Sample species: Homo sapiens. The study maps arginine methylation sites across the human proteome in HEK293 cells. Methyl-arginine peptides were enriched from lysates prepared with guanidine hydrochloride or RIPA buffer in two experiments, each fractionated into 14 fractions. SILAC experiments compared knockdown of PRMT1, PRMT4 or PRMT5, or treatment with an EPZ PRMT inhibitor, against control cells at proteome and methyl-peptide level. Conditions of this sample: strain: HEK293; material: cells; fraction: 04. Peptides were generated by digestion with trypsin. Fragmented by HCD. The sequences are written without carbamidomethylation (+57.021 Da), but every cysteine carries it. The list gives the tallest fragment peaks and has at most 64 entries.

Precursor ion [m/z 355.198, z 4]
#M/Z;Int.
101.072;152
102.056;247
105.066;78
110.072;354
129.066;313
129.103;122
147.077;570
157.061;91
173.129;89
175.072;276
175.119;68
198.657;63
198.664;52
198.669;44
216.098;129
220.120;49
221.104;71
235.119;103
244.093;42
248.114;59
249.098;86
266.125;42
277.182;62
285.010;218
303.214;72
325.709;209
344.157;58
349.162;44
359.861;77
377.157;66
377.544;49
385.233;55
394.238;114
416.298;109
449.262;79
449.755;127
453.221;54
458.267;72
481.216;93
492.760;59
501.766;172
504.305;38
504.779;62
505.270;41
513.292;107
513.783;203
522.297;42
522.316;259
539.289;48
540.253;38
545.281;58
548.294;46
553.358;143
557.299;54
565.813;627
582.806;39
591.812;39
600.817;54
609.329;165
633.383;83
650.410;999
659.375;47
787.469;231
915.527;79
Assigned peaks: 303.21 y2 | 416.30 y3 | 553.36 y4 | 277.18 y4^2 | 650.41 y5 | 325.71 y5^2 | 787.47 y6 | 394.24 y6^2 | 915.53 y7 | 458.27 y7^2 | 522.30 y8^2 | 565.81 y9^2 | 377.54 y9^3 | 609.33 y10^2 | 129.10 y1-18 | 633.38 y5-17 | 449.76 y7-17^2 | 513.78 y8-17^2 | 557.30 y9-17^2 | 600.82 y10-17^2 | 173.13 a2 | 147.08 internal SS-28 | 157.06 internal SS-18 | 175.07 internal SS | 216.10 internal SQ | 235.12 internal HP | 266.13 internal QH | 344.16 internal SQQ | 481.22 internal SQQH | 504.31 internal PHLR | 101.07 Imm-Q | 110.07 Imm-H
Candidates:
* ISSSQQHPHLRK - 0.99
Modifications: none
Elemental formula: C60H100N22O18
Species: Homo sapiens